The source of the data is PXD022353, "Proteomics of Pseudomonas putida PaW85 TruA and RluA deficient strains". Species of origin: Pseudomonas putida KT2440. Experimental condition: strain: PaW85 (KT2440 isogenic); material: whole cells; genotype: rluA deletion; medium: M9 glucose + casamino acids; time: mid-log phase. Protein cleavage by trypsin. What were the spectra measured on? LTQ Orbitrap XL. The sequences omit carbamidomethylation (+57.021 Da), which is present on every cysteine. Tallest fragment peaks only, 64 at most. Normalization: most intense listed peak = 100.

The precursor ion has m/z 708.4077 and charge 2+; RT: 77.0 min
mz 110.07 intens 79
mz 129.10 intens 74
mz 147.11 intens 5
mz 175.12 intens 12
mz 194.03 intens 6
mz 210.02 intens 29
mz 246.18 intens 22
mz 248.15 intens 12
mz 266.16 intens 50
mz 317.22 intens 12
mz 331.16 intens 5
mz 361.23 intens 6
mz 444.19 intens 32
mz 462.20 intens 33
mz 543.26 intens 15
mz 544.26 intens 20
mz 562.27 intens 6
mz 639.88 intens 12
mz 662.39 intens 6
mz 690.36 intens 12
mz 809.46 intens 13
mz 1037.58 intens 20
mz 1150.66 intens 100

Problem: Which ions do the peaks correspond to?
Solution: 175.12 (y(1) +R) | 662.39 (y(5)) | 809.46 (y(6) +F) | 1037.58 (y(8) +EV) | 1150.66 (y(9) +L) | 639.88 (y(10)(2+) +K) | 266.16 (b(2) +HK) | 248.15 (b(2)-H2O) | 361.23 (b(3)-H2O) | 110.07 (Imm-H)

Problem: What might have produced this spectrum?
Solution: HKLEVFPVYKR
Confidence: 0.99
Could also be: none

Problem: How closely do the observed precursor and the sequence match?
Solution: Expected m/z 708.4115; deviation -5.4 ppm.

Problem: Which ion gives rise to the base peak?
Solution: What appears at m/z 1150.66 is y(9), namely the last 9 residues (LEVFPVYKR), charge 1+.

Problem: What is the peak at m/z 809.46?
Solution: Peak at m/z 809.46, assigned y(6): the last 6 residues (FPVYKR), charge 1+.